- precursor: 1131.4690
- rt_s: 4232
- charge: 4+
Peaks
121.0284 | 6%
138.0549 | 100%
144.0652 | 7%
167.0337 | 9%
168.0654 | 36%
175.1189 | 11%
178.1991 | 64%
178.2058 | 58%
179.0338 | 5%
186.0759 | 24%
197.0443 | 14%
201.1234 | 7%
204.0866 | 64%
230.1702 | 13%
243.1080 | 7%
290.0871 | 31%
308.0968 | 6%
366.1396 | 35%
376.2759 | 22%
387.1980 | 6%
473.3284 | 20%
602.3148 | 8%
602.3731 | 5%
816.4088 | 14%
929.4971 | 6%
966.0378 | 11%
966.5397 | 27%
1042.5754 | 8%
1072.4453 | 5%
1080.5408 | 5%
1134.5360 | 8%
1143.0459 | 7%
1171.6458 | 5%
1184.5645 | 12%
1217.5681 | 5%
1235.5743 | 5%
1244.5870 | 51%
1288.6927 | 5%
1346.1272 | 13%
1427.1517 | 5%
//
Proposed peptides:
  [+229.1629]-WGEVDLIGN[+2236.7623]C[+57.0215]SQFYPDR via the M+1 peak (90%)
Cleavages seen: 7 of 16
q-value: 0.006
Protein match: Complement factor I (Cfi, Q61129)
Protein positions: 506-522
Taxon: Mus musculus
Order not fixed by the main ion series: W1-E3, V4-D5, G8-N9, C10-Y14, P15-D16
Explained peaks: 175.1189 is y1, 387.1980 is y3, 1072.4453 is y8, 602.3148 is b3, 816.4088 is b5, 929.4971 is b6, 1042.5754 is b7, 138.0549 is ox HexNAc fragment, 144.0652 is ox HexNAc fragment, 168.0654 is ox HexNAc-2H2O, 186.0759 is ox HexNAc-H2O, 204.0866 is ox HexNAc, 290.0871 is ox NeuGc-H2O, 308.0968 is ox NeuGc, 366.1396 is ox HexHexNAc, 1143.0459 is Y0++, 1244.5870 is Y1++, 1346.1272 is Y2++, 1427.1517 is Y3++, 230.1702 is whole tag

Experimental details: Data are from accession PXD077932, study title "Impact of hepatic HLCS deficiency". The sample was sourced from Mus musculus. Conditions of this sample: run type: fraction series; material: liver; genotype: Hlcs floxed; time: 24 h fasted; tmt mix: eGFP-injected control and iCre-injected Hlcs liver knockout; fraction: 13. Proteolysis was carried out with trypsin. Setup: Orbitrap Fusion Lumos, HCD.